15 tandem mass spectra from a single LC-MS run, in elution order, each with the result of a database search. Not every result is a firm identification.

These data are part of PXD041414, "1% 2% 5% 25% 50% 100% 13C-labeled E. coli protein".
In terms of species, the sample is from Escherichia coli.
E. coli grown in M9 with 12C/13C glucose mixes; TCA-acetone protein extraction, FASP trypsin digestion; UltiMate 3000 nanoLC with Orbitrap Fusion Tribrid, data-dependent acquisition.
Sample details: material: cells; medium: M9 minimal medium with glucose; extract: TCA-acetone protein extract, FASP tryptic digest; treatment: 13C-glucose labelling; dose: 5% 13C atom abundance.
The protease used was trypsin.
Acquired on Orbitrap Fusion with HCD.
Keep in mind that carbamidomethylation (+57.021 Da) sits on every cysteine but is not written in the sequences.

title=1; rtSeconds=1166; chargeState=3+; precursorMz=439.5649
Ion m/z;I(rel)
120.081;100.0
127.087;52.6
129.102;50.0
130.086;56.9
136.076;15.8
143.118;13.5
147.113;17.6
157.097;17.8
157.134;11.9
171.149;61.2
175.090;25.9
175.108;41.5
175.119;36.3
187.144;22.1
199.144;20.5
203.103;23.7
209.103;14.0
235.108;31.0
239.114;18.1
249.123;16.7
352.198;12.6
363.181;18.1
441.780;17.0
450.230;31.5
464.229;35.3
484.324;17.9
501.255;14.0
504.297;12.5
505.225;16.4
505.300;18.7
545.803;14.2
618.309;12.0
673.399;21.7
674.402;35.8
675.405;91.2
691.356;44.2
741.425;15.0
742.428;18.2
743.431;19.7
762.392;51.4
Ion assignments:
  175.119 y1
  363.181 y3
  464.229 y4
  691.356 y7
  762.392 y8
  450.230 y9++
  203.103 b2
  175.108 a2
  352.198 int. LTH
Matches:
  TTLTHAGGITGMR with an M+1 precursor (0.99)
Modifications: none
Calculated monoisotopic mass: 1314.6714 Da
Cleavages seen: 7 of 12
Neutral mass: 1315.673 Da (M+1 peak)

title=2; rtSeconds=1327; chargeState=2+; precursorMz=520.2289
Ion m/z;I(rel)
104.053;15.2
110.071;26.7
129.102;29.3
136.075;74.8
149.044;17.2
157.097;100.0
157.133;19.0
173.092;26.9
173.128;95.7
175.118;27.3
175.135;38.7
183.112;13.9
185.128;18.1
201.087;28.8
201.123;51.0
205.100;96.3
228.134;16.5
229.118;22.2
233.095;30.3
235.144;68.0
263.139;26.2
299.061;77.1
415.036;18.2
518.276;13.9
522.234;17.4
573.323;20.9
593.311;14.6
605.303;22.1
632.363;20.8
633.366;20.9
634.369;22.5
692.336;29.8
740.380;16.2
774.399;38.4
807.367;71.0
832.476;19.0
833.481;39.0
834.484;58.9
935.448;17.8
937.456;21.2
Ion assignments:
  175.118 y1
  605.303 y5
  692.336 y6
  807.367 y7
  233.095 b2
  205.100 a2
  104.053 imm(M)
Matches:
  TMDSPDFAR (0.99)
Modifications: none
Calculated monoisotopic mass: 1038.4440 Da
Precursor mass error: -0.8 ppm
Cleavages seen: 4 of 8
Neutral mass: 1038.443 Da

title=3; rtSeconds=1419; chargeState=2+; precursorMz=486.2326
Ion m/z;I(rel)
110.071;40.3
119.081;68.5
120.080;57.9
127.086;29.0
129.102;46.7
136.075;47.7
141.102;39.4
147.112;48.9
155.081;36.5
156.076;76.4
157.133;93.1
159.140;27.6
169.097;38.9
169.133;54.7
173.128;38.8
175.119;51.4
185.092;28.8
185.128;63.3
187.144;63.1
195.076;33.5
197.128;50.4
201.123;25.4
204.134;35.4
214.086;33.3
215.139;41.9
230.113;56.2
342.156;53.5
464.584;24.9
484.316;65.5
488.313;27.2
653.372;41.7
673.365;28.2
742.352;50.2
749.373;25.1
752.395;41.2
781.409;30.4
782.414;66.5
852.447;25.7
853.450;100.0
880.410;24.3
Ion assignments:
  156.076 y1
  342.156 y2
  742.352 y6
  230.113 b2
  110.071 imm(H)
Matches:
  TQGETLWH (0.40)
Neutral mass: 970.451 Da

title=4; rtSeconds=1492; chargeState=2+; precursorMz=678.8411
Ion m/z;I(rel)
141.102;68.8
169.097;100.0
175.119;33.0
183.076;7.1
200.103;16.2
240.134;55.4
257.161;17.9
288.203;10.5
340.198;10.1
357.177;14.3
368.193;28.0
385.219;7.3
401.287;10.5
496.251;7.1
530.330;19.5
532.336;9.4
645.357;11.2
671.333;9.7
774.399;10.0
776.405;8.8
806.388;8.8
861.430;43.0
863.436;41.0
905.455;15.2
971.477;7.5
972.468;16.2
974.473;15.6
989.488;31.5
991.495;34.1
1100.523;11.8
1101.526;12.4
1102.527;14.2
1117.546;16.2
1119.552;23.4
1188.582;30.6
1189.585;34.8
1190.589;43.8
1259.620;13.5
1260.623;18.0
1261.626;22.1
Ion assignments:
  175.119 y1
  288.203 y2
  401.287 y3
  530.330 y4
  645.357 y5
  774.399 y6
  861.430 y7
  989.488 y8
  1117.546 y9
  1188.582 y10
  1259.620 y11
  169.097 b2
  240.134 b3
  368.193 b4
  496.251 b5
  971.477 y8-H2O
  972.468 y8-NH3
  1100.523 y9-NH3
  141.102 a2
  340.198 a4
  200.103 int. AQ
  1101.526 y9-NH3 13C
  1102.527 y9-NH3 13C2
  1189.585 y10 13C
  1190.589 y10 13C2
  1260.623 y11 13C
  1261.626 y11 13C2
Matches:
  PAAQQSEDELLR (0.99)
Modifications: none
Calculated monoisotopic mass: 1355.6681 Da
Precursor mass error: -0.3 ppm
Cleavages seen: 11 of 11
Neutral mass: 1355.668 Da

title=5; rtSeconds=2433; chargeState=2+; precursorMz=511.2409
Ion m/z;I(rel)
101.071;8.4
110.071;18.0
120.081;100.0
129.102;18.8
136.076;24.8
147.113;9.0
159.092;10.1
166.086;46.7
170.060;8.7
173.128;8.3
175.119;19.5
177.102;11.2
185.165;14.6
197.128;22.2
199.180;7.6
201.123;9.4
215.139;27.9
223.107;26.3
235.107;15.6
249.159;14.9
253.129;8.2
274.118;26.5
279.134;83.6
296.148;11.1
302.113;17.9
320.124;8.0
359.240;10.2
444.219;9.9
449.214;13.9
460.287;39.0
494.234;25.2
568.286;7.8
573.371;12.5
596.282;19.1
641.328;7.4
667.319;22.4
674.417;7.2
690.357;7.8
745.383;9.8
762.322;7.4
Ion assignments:
  166.086 y1
  223.107 y2
  320.124 y3-NH3
  762.322 y7-NH3
  449.214 b4-H2O
  596.282 b5-H2O
  667.319 b6-H2O
  215.139 a2
  110.071 imm(H)
  120.081 imm(F)
Matches:
  ELSHFANGF (0.70)
Neutral mass: 1020.467 Da

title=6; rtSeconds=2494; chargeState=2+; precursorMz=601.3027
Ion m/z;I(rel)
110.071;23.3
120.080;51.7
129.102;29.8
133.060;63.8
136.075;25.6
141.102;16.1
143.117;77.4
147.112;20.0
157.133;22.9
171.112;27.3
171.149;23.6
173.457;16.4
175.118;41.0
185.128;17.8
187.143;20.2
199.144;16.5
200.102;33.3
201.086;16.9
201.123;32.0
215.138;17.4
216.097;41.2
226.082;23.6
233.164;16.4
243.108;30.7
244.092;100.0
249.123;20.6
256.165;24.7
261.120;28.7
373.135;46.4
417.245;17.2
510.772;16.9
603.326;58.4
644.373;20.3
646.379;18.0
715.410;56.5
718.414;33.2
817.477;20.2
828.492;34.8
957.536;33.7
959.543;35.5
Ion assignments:
  133.060 y1
  261.120 y2
  256.165 b3
  243.108 y2-H2O
  244.092 y2-NH3
Matches:
  AALANMVQAAQN (0.65)
Neutral mass: 1200.591 Da

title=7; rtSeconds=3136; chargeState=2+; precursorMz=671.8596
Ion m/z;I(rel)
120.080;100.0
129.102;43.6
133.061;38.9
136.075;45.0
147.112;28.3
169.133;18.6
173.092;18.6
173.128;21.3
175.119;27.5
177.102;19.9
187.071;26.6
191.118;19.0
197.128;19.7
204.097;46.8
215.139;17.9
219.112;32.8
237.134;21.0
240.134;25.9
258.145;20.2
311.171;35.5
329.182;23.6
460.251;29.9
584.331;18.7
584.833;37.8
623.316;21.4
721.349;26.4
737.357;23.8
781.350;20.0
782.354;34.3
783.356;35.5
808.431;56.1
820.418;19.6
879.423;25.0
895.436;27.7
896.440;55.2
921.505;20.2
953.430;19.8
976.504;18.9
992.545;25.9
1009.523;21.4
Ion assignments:
  133.061 y1
  204.097 y2
  237.134 b2
  808.431 b9
  921.505 b10
  992.545 b11
  187.071 y2-NH3
  120.080 imm(F)
Matches:
  VHSAATIAGIAFAN (0.90)
Modifications: none
Calculated monoisotopic mass: 1341.7041 Da
Precursor mass error: +0.4 ppm
Cleavages seen: 6 of 13
Neutral mass: 1341.705 Da

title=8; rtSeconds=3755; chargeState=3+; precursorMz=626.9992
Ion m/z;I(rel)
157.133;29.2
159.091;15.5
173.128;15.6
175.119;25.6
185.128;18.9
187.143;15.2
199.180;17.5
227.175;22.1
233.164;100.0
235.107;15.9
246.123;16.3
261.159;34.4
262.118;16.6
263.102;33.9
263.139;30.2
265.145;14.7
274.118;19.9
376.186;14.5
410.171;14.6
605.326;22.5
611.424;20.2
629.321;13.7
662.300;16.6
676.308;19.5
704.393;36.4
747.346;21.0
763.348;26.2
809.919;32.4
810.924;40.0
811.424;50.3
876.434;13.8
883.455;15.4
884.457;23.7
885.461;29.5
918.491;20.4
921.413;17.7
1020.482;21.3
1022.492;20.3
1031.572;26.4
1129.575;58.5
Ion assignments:
  662.300 y6
  763.348 y7
  876.434 y8
  1129.575 y11
  809.919 y15++
  883.455 y16++
  261.159 b2
  376.186 b3
  233.164 a2
  410.171 int. FDF
Matches:
  IFDFVKPGVITGDDVQ(+0.98)K (0.85)
Modifications: deamidation on Q16
Calculated monoisotopic mass: 1877.9775 Da
Precursor mass error: -0.9 ppm
Cleavages seen: 7 of 16
Neutral mass: 1877.976 Da

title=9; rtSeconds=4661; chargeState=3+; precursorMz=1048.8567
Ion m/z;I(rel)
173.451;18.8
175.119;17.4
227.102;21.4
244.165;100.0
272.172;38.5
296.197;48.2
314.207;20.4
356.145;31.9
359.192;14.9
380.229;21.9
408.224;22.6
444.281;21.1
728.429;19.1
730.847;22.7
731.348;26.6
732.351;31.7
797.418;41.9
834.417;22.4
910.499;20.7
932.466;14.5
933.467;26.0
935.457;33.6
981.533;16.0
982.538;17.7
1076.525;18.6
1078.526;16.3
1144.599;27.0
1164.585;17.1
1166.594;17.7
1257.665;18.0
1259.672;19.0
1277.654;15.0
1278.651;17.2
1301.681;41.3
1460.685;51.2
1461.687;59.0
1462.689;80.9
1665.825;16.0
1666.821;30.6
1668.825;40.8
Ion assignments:
  175.119 y1
  728.429 y6
  1076.525 y9
  1460.685 y13
  730.847 y13++
  731.348 y13++ 13C
  1461.687 y13 13C
  1462.689 y13 13C2
Matches:
  LATMSNPVLM(+15.99)LSPGPGVPSEAGCMPELLTR with an M+3 precursor (0.30)
  LATM(+15.99)SNPVLMLSPGPGVPSEAGCMPELLTR with an M+3 precursor (0.30)
The site of the modification is ambiguous.
Neutral mass: 3143.548 Da (M+3 peak)

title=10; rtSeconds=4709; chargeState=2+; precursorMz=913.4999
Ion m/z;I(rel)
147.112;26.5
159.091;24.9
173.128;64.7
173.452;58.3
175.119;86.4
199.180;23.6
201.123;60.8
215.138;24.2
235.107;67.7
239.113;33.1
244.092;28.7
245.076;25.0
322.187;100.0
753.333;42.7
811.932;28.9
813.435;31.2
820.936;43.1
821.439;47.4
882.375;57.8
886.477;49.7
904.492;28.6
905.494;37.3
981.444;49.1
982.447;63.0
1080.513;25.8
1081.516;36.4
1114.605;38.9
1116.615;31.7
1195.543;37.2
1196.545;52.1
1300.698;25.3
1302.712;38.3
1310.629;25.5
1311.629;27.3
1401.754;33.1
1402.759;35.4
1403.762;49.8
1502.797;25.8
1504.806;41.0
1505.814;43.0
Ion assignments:
  175.119 y1
  1114.605 y10
  1300.698 y12
  1401.754 y13
  1502.797 y14
  322.187 b3
  1402.759 y13 13C
  1403.762 y13 13C2
Matches:
  LAHTTSVDEVLELLAGR with an M+2 precursor (0.90)
Modifications: none
Calculated monoisotopic mass: 1822.9789 Da
Cleavages seen: 5 of 16
Neutral mass: 1824.985 Da (M+2 peak)

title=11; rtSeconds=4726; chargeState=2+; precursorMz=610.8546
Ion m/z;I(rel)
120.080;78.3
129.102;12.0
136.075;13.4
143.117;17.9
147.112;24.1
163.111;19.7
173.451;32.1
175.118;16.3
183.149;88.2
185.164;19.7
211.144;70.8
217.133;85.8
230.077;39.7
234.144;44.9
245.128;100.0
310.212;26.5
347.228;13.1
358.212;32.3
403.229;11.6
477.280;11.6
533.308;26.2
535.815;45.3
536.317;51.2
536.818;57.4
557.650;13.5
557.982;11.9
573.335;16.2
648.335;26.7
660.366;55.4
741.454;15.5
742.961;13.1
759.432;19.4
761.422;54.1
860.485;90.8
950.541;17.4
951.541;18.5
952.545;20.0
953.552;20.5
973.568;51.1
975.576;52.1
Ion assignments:
  147.112 y1
  234.144 y2
  347.228 y3
  533.308 y4
  648.335 y5
  761.422 y6
  860.485 y7
  973.568 y8
  535.815 y9++
  245.128 b2
  358.212 b3
  129.102 y1-H2O
  217.133 a2
  183.149 int. PI-CO
  211.144 int. PI
  310.212 int. PIV
  120.080 imm(F)
  536.317 y9++ 13C
  536.818 y9++ 13C2
Matches:
  FPIVIDWLSK with an M+3 precursor (0.99)
Modifications: none
Calculated monoisotopic mass: 1216.6856 Da
Cleavages seen: 9 of 9
Neutral mass: 1219.695 Da (M+3 peak)

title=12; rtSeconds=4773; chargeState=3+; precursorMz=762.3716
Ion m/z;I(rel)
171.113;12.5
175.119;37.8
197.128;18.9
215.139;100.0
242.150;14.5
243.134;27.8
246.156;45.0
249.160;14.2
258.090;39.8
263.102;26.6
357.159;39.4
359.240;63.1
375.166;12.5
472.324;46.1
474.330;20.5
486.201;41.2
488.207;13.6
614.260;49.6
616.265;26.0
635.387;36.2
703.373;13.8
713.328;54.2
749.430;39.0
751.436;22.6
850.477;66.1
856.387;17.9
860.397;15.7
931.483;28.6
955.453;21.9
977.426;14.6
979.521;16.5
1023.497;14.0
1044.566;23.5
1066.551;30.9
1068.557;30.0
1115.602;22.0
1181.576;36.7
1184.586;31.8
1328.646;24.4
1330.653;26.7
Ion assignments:
  175.119 y1
  246.156 y2
  359.240 y3
  472.324 y4
  635.387 y5
  749.430 y6
  850.477 y7
  979.521 y8
  1066.551 y9
  1181.576 y10
  1328.646 y11
  243.134 b2
  856.387 b7
  955.453 b8
  215.139 a2
  258.090 int. PC
  263.102 int. FD
  357.159 int. PCV
  486.201 int. PCVE
  614.260 int. PCVEQ
  713.328 int. PCVEQV
Matches:
  EIPCVEQVFDSETNYILAR with an M+2 precursor (0.99)
Modifications: only the fixed ones
Calculated monoisotopic mass: 2282.0889 Da
Cleavages seen: 13 of 18
Neutral mass: 2284.093 Da (M+2 peak)

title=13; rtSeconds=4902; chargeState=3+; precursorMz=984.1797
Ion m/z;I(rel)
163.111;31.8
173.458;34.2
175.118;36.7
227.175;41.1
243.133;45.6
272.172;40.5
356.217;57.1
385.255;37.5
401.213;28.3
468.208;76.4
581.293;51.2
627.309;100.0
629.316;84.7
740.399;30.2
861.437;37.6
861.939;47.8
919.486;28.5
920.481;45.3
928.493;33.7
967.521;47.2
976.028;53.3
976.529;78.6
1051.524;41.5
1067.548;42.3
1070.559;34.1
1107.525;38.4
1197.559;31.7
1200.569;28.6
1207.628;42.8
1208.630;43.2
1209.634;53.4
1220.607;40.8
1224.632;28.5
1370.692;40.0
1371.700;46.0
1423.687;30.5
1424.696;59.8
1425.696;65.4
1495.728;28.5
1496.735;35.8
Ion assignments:
  175.118 y1
  272.172 y2
  385.255 y3
  920.481 y8
  1067.548 y9
Matches:
  TEDILLLQTNPQWQSIFDTYGVLPR with an M+3 precursor (0.60)
Neutral mass: 2949.517 Da (M+3 peak)

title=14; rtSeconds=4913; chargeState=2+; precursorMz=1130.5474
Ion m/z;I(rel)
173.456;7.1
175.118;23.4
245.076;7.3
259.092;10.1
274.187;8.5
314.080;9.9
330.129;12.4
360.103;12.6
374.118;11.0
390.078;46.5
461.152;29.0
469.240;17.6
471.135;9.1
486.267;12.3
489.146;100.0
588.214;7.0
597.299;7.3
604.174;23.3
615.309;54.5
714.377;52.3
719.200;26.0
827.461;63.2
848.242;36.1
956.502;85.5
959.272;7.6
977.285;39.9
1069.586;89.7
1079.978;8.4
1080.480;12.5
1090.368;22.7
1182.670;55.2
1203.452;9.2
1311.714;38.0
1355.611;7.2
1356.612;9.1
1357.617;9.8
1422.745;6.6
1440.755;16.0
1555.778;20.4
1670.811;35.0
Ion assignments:
  1355.611 y12
  1356.612 y12 13C
  1357.617 y12 13C2
Matches:
  FGVQCIVVGIDTWYDAETGK with an M+2 precursor (0.55)
Neutral mass: 2259.080 Da (M+2 peak)

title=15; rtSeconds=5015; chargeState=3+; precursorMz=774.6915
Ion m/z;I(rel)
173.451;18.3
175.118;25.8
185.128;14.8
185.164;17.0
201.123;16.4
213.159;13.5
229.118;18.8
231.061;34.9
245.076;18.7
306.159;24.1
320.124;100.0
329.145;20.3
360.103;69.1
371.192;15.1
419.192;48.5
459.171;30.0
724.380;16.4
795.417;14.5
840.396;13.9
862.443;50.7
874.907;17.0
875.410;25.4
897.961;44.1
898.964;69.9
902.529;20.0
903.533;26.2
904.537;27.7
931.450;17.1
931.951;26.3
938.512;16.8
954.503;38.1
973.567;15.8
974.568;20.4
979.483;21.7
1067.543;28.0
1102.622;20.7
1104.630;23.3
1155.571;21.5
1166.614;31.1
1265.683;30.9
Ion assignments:
  175.118 y1
  306.159 y2
  874.907 y16++
  931.450 y17++
  231.061 b2
  360.103 b3
  459.171 b4
  875.410 y16++ 13C
  931.951 y17++ 13C
Matches:
  DDEVIAAADEHGIAMLFTDMR with an M+2 precursor (0.80)
Neutral mass: 2321.053 Da (M+2 peak)